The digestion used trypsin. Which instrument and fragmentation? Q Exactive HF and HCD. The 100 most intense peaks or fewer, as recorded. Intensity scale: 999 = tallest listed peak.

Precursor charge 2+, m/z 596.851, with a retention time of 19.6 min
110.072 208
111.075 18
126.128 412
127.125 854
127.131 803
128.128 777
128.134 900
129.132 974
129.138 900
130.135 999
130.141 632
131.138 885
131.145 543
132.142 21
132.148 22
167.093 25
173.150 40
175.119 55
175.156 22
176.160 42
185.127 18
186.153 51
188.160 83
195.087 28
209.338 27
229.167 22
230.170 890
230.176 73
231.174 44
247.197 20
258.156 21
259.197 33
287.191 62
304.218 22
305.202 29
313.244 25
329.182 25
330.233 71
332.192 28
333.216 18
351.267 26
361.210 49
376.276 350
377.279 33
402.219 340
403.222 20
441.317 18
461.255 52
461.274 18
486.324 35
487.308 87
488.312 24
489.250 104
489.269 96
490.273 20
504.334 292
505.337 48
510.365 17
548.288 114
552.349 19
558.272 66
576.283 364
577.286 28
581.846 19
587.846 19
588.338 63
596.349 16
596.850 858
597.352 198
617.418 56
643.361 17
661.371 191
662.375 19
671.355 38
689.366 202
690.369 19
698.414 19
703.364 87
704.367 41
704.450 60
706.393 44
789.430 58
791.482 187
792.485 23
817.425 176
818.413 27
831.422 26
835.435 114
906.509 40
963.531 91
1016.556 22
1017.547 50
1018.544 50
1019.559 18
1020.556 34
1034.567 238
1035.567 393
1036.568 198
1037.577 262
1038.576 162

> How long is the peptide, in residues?
Residue count: 7.

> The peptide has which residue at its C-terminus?
Lysine, symbol K.

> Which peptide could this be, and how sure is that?
- [TMT6plex]-GDSSIQK[TMT6plex] (99%)

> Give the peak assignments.
y1 = 376.276; y2 = 504.334; y3 = 617.418; y4 = 704.450; y5 = 791.482; y6 = 906.509; b1 = 287.191; b2 = 402.219; b3 = 489.250; b4 = 576.283; b5 = 689.366; b6 = 817.425; y2-H2O = 486.324; y2-NH3 = 487.308; b4-H2O = 558.272; b5-H2O = 671.355; a1 = 259.197; a3 = 461.255; a4 = 548.288; a5 = 661.371; a6 = 789.430; p-H2O²⁺ = 587.846; p-NH3²⁺ = 588.338; p²⁺ = 596.850; internal SIQ = 329.182; cleaved tag = 230.170; tag reporter = 126.128; tag reporter = 127.125; tag reporter = 127.131; tag reporter = 128.128; tag reporter = 128.134; tag reporter = 129.132; tag reporter = 129.138; tag reporter = 130.135; tag reporter = 130.141; tag reporter = 131.138; tag reporter = 131.145; tag reporter 13C = 132.142; tag reporter 13C = 132.148; cleaved tag 13C = 231.174; y1 13C = 377.279; b2 13C = 403.222; y2-NH3 13C = 488.312; y2 13C = 505.337; b4 13C = 577.286; p²⁺ 13C = 597.352; a5 13C = 662.375; b5 13C = 690.369; y5 13C = 792.485

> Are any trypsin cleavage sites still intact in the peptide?
No.